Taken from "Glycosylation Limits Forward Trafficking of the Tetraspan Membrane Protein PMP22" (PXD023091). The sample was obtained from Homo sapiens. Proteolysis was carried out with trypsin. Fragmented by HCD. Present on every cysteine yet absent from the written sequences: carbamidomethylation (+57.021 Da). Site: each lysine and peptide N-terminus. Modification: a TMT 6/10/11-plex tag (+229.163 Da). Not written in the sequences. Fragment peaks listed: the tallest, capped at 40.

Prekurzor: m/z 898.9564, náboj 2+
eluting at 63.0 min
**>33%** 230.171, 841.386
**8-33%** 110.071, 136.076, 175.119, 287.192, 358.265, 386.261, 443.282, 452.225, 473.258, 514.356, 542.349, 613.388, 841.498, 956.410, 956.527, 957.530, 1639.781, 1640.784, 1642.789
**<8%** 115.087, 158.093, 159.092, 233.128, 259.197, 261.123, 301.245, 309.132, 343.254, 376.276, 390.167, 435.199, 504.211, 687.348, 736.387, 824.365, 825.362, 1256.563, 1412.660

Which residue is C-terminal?
The residue is arginine (R).

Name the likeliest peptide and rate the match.
GVGVALDDPYENYR
Assignment confidence: 0.99
Also possible: nothing close

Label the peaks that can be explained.
136.076	Imm-Y
158.093	y_1-NH3
175.119	y_1
230.171	intact tag
233.128	int PY-CO
259.197	a_1
261.123	int PY
287.192	b_1
358.265	a_2
386.261	b_2
390.167	int PYE
435.199	y_3-NH3
443.282	b_3
452.225	y_3
504.211	int PYEN
514.356	a_4
542.349	b_4
613.388	b_5
824.365	y_6-NH3
841.386	y_6
841.498	b_7
956.410	y_7
956.527	b_8
957.530	b_8 isotope

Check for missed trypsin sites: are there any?
No, none.

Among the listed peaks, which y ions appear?
y1, y3, y6 and y7.

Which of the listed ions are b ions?
b1, b2, b3, b4, b5, b7 and b8.

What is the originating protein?
Calcium homeostasis endoplasmic reticulum protein (CHERP, Q8IWX8), residues 885 to 898.